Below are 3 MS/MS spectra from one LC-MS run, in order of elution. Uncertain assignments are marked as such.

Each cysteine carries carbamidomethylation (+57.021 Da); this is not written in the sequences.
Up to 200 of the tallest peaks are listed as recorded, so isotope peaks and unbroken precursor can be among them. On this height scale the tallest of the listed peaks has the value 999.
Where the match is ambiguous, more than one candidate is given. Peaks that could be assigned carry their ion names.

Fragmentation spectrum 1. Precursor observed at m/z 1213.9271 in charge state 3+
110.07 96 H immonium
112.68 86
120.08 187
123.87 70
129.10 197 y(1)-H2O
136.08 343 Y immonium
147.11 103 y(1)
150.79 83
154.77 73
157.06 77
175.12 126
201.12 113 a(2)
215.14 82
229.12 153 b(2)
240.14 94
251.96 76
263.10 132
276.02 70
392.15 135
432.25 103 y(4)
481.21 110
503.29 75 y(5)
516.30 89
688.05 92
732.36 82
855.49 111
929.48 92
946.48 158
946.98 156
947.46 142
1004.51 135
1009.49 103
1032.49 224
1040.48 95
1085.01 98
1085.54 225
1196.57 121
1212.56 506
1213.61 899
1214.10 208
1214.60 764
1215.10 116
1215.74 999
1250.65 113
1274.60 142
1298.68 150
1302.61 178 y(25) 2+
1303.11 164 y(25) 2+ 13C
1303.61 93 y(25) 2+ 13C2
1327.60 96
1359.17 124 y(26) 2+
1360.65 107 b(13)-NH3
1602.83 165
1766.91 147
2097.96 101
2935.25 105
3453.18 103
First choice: EVYSSNLQLGGTQIMYNNGVSHLTANDDLAGVEK as its M+2 isotope (45%); alternatively EVYSSNLQLGGTQIMYNNGVSHLTAN[+0.9840]DDLAGVEK as its M+1 isotope (5%)
Deamidation and a 13C precursor both add about 1 Da.

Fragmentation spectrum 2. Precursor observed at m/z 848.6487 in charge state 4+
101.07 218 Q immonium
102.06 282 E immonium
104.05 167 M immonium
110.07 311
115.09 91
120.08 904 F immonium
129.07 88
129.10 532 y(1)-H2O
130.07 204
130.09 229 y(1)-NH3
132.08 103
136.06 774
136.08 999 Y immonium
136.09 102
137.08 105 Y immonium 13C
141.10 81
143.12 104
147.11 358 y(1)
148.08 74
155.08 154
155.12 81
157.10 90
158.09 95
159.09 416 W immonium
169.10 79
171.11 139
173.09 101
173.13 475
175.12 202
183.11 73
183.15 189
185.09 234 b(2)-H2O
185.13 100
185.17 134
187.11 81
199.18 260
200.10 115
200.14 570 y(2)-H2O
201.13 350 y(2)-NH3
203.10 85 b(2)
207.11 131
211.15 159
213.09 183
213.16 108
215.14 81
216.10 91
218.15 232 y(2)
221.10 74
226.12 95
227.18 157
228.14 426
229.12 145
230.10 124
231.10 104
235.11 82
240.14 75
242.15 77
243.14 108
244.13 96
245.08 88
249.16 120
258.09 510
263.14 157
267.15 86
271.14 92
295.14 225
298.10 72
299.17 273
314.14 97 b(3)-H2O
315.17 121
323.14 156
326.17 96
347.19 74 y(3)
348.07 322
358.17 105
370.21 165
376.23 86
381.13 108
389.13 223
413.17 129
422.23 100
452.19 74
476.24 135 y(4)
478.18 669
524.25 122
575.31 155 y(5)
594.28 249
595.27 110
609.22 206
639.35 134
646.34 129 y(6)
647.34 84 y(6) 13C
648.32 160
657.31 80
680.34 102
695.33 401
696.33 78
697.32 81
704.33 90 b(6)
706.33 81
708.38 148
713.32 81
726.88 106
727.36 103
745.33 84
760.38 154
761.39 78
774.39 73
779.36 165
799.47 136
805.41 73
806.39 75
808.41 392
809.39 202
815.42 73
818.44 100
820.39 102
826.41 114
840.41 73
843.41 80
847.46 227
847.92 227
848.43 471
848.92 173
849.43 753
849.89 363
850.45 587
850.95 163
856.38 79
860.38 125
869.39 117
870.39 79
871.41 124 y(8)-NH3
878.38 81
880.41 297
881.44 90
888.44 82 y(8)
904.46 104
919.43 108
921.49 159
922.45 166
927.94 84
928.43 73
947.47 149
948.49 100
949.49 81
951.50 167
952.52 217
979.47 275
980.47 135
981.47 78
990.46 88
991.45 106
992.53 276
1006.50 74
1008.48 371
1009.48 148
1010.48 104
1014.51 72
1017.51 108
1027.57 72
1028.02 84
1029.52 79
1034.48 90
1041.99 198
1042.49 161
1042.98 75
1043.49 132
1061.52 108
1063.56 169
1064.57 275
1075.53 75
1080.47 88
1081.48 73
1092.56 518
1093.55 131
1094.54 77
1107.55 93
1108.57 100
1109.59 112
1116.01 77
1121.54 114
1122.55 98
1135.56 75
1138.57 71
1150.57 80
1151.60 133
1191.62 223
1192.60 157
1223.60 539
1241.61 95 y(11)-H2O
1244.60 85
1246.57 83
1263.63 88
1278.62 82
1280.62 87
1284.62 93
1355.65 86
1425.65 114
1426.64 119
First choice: TTEWSVMPDLYFYRDPEEIEQNAVEEAK as its M+2 isotope (60%)

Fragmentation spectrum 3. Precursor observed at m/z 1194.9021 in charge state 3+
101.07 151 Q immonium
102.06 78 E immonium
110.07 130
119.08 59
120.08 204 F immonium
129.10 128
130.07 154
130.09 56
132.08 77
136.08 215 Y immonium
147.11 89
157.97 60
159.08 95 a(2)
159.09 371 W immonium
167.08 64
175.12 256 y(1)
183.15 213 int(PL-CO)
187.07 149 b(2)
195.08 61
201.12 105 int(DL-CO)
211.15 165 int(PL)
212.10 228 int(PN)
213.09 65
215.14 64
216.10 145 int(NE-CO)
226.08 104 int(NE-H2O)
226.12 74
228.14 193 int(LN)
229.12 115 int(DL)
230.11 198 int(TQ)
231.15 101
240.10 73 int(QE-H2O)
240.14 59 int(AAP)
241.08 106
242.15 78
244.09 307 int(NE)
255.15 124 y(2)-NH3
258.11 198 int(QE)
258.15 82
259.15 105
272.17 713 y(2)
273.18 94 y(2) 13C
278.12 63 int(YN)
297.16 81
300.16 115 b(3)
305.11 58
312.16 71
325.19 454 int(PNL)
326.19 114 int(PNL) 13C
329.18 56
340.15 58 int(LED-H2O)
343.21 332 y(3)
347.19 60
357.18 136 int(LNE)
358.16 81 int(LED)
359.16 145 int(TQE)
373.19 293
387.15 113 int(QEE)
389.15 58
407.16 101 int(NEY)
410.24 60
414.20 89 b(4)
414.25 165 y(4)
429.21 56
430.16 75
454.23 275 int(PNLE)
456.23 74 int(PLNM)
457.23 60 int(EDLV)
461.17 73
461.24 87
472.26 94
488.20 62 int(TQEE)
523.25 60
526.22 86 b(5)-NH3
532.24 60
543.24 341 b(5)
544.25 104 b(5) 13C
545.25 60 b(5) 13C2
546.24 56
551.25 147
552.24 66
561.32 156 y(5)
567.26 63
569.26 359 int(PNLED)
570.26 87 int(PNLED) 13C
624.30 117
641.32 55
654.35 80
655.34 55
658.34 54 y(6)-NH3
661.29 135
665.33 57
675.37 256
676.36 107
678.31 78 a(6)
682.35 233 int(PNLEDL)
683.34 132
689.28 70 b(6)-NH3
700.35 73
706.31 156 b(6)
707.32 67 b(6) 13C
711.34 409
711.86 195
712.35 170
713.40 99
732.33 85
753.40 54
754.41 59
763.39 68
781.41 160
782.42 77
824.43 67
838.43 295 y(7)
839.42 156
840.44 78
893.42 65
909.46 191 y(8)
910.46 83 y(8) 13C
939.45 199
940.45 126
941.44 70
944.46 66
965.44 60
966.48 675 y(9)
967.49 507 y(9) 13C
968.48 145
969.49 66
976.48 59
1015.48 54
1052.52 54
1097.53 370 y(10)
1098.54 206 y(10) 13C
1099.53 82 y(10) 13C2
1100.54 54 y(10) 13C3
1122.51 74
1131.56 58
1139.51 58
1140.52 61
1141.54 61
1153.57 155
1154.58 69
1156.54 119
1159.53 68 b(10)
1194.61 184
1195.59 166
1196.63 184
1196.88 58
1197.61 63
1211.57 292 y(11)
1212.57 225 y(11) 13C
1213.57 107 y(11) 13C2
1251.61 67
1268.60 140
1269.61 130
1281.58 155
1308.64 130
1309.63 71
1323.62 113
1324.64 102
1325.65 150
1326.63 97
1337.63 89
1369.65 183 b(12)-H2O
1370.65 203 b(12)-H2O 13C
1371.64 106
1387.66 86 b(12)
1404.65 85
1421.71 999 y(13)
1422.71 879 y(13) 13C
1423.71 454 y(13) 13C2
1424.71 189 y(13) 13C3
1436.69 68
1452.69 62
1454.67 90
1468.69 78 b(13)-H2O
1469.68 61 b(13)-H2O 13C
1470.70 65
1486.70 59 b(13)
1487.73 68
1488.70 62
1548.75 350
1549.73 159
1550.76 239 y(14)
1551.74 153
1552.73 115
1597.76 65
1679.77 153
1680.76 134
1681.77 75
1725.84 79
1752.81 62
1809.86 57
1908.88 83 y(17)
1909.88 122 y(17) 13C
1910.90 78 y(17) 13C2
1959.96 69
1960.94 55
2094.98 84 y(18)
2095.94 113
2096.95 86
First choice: DALNEYPNLEDLVWTQEEPLNMGAYNFAAPR as its M+2 isotope (98%)
Mods: none; Chemical formula: C160H234N40O52S; Bonds covered: 21 of 30

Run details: The analysed material came from Candida albicans. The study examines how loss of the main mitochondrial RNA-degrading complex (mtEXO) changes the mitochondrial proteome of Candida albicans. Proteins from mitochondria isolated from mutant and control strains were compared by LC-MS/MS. Sample conditions: material: isolated mitochondria; extract: FASP trypsin digest. Proteins were cut into peptides with trypsin. Fragmentation by HCD; spectra measured on LTQ Orbitrap Elite.